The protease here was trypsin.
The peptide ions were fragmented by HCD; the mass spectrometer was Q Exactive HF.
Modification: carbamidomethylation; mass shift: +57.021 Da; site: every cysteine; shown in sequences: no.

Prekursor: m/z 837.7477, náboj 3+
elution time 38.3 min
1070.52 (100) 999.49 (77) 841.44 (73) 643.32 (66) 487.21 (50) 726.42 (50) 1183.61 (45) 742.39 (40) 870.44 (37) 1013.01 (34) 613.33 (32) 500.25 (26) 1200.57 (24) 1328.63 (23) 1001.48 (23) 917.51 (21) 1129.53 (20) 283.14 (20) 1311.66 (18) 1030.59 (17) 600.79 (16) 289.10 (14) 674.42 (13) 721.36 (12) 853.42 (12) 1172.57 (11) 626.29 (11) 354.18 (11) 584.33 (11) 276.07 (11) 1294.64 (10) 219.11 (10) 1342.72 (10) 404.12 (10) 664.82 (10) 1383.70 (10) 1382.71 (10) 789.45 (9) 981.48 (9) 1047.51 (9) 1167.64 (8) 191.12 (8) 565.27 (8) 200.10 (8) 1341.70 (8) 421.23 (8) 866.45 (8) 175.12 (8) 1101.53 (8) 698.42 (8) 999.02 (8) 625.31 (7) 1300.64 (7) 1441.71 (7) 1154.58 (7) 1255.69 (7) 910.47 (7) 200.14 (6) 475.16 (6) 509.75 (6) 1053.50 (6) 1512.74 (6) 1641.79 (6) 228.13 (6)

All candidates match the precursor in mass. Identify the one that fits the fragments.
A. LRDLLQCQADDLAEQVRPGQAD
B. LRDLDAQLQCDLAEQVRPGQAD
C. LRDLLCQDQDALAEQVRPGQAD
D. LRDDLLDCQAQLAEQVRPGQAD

D, sequence LRDDLLDCQAQLAEQVRPGQAD.

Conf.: secure
Fragment ions: 487.21 is y5 | 643.32 is y6 | 742.39 is y7 | 870.44 is y8 | 999.49 is y9 | 1070.52 is y10 | 1183.61 is y11 | 1311.66 is y12 | 1382.71 is y13 | 500.25 is b4 | 613.33 is b5 | 726.42 is b6 | 841.44 is b7 | 421.23 is b7^2 | 1001.48 is b8 | 1129.53 is b9 | 565.27 is b9^2 | 1200.57 is b10 | 600.79 is b10^2 | 1328.63 is b11 | 664.82 is b11^2 | 1441.71 is b12 | 721.36 is b12^2 | 1512.74 is b13 | 1641.79 is b14 | 1013.01 is b17^2 | 625.31 is y6-H2O | 626.29 is y6-NH3 | 853.42 is y8-NH3 | 981.48 is y9-H2O | 1053.50 is y10-NH3 | 1294.64 is y12-NH3 | 698.42 is a6 | 1101.53 is a9 | 1172.57 is a10 | 1300.64 is a11 | 200.10 is internal-QA | 200.14 is internal-QV-CO | 228.13 is internal-QV | 276.07 is internal-DC | 283.14 is internal-PGQ | 289.10 is internal-CQ | 354.18 is internal-PGQA | 404.12 is internal-DCQ | 475.16 is internal-DCQA | 1383.70 is y13 M+1